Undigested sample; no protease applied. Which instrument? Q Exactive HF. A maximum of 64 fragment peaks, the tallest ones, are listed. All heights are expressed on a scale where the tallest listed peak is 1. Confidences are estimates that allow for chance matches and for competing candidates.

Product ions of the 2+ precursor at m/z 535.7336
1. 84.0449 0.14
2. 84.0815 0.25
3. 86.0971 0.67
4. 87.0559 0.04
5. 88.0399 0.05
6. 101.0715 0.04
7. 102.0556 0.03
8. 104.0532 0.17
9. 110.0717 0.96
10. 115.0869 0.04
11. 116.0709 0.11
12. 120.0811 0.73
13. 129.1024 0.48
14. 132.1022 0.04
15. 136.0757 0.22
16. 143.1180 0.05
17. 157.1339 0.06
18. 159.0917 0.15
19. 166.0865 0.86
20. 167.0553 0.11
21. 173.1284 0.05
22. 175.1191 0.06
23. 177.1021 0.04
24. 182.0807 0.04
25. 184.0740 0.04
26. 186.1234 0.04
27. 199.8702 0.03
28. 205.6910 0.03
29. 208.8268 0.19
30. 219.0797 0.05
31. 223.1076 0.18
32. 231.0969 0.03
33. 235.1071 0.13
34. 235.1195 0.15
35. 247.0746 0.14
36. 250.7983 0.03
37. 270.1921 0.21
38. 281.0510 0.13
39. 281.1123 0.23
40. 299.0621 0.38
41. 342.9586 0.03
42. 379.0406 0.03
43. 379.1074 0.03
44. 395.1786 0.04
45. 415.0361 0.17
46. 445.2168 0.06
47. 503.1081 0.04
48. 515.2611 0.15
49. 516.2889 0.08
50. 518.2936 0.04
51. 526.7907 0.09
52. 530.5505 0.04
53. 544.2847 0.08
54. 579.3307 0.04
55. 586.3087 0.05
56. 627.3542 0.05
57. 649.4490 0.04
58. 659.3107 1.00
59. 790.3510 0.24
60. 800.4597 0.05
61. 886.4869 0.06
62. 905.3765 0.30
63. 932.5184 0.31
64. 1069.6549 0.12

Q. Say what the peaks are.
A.
y1 +F: 166.0865
y2 +D: 281.1123
b4: 445.2168
b4^2: 223.1076
b5 +V: 544.2847
b6 +D: 659.3107
b7 +M: 790.3510
b8 +D: 905.3765
a5: 516.2889
imm N: 87.0559
imm D: 88.0399
imm M: 104.0532
imm F: 120.0811

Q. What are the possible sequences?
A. SRSNVDMDF (0.99)

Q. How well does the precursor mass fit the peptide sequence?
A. Against the calculated m/z of 535.7322, the error is +2.6 ppm.

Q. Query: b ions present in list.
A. b4, b5, b6, b7 and b8.

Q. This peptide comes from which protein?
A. Coagulation factor XIII A chain (F13A1, P00488), residues 515 to 523.